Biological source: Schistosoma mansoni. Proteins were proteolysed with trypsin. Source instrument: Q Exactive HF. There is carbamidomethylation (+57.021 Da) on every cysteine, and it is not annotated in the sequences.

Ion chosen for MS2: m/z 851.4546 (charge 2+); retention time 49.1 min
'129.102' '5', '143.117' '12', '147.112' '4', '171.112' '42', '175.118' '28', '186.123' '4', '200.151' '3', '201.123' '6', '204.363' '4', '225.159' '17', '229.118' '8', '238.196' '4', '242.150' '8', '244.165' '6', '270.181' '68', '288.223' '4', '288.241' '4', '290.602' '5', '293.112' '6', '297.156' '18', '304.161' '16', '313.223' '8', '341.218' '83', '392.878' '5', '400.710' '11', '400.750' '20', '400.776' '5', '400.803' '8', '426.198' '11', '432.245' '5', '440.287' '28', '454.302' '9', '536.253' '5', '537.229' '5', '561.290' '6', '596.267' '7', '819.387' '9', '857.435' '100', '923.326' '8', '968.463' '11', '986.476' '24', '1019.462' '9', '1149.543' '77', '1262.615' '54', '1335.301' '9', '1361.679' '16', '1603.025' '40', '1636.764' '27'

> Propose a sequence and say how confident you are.
AVVAVIYEPAQESTPK (high, 99%)

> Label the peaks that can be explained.
129.102 = y1-H2O | 143.117 = a2 | 147.112 = y1 | 171.112 = b2 | 244.165 = y2 | 270.181 = b3 | 293.112 = YE internal | 297.156 = PAQ internal | 313.223 = a4 | 341.218 = b4 | 426.198 = EPAQ internal | 432.245 = y4 | 440.287 = b5 | 561.290 = y5 | 857.435 = y8 | 968.463 = y9-H2O | 986.476 = y9 | 1149.543 = y10 | 1262.615 = y11 | 1361.679 = y12

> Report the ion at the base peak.
The ion y8 accounts for m/z 857.435: the last 8 residues (PAQESTPK), charge 1+.